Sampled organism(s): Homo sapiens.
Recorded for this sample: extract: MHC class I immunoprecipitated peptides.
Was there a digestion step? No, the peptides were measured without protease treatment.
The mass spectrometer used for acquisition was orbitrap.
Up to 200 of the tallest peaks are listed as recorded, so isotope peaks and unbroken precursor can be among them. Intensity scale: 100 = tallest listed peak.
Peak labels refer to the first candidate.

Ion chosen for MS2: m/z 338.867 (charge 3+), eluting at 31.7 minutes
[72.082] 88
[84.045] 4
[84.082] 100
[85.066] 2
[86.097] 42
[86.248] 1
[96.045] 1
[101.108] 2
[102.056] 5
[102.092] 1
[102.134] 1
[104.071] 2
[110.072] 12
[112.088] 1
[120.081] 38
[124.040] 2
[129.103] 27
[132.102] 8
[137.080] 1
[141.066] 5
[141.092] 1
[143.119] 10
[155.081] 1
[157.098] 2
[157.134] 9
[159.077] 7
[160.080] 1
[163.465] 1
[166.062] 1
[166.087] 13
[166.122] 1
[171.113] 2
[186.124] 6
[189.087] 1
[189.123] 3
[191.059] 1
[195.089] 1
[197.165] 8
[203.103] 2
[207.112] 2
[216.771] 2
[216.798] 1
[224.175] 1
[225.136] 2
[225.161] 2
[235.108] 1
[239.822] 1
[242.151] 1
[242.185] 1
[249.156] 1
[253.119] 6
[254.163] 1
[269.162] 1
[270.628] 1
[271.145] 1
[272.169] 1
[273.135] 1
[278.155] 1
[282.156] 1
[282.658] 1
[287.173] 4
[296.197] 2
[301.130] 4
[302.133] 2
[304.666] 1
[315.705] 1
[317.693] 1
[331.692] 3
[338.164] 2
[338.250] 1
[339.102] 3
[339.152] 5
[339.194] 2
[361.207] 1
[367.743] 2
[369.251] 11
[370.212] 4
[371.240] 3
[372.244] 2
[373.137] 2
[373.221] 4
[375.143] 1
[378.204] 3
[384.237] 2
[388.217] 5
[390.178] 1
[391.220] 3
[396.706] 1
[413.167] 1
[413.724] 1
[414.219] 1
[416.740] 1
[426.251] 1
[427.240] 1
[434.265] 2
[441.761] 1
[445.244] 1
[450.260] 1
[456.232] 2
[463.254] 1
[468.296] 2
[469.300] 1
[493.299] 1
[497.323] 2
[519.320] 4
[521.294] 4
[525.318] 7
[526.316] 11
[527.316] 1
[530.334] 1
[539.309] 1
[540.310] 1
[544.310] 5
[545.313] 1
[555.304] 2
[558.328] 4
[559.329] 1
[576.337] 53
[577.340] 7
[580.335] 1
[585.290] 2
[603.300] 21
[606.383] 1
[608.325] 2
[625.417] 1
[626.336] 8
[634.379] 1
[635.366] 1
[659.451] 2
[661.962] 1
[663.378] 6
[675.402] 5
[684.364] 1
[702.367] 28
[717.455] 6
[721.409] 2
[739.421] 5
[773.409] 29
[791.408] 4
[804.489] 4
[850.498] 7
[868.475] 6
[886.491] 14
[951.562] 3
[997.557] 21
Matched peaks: 72.082 is V immonium | 84.082 is K-NH3 immonium | 86.097 is L/I immonium | 101.108 is a1 | 110.072 is H immonium | 112.088 is R-NH3 immonium | 120.081 is F immonium | 129.103 is int. VG-CO | 143.119 is int. AV-CO | 157.098 is int. VG | 166.087 is y1 | 171.113 is int. AV | 224.175 is b2-H2O | 225.161 is b2-NH3 | 235.108 is y2-H2O | 242.185 is b2 | 253.119 is y2 | 296.197 is b3-NH3 | 378.204 is y7-H2O++ | 384.237 is int. AVGR | 390.178 is y3 | 416.740 is b8-NH3++ | 450.260 is int. VGRH | 585.290 is y5-H2O | 603.300 is y5 | 625.417 is b6 | 684.364 is y6-H2O | 702.367 is y6 | 773.409 is y7 | 868.475 is y8-H2O | 886.491 is y8
Proposed peptide: KLAVGRHSF
Estimated confidence: secure, 99%
Competing matches: none
Calculated mass: 1013.5770 Da
Explained intensity: 56%
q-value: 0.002
Protein match: Serine/threonine-protein kinase/endoribonuclease IRE1 (ERN1, O75460)
Precursor neutral mass: 1013.579 Da